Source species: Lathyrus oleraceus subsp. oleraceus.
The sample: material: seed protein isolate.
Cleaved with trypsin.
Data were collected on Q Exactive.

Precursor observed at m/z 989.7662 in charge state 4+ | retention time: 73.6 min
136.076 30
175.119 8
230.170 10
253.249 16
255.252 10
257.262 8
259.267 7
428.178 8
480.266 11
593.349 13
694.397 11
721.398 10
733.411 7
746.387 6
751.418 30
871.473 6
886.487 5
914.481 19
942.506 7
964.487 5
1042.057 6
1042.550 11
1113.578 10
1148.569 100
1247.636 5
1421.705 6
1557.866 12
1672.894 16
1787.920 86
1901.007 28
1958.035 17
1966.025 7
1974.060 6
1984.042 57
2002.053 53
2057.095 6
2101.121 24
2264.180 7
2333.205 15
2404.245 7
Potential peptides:
#1 (tmt)-SYITGYQASK(tmt)DDITVYSALSSVPSNEYVNVAR, high
Modifications: a TMT 6/10/11-plex tag on the N-terminus and a TMT 6/10/11-plex tag on K10
Molecular formula: C170[13C]8H277N41[15N]2O58
Matched intensity: 87%
Bonds covered: 19 of 31
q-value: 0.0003
Species: Pisum sativum
Order taken from the database: S1-Y2, Q7-A8, S9-K10, S17-L19, P23-S24, N25-E26, Y27-A31
Fragment annotation:
136.08 imm Y
175.12 y1
230.17 intact tag
428.18 internal-PSNE
480.27 b2
593.35 b3
694.40 b4
721.40 y6
733.41 b5-H2O
751.42 b5
886.49 a6
914.48 b6
964.49 y8
1042.06 b15-H2O++
1042.55 b15-H2O++ 13C
1113.58 b8
1148.57 y10
1247.64 y11
1421.71 y13
1557.87 b10
1672.89 b11
1787.92 b12
1901.01 b13
1974.06 a14
1984.04 b14-H2O
2002.05 b14
2101.12 b15
2264.18 b16
2333.21 b17-H2O
2404.25 b18-H2O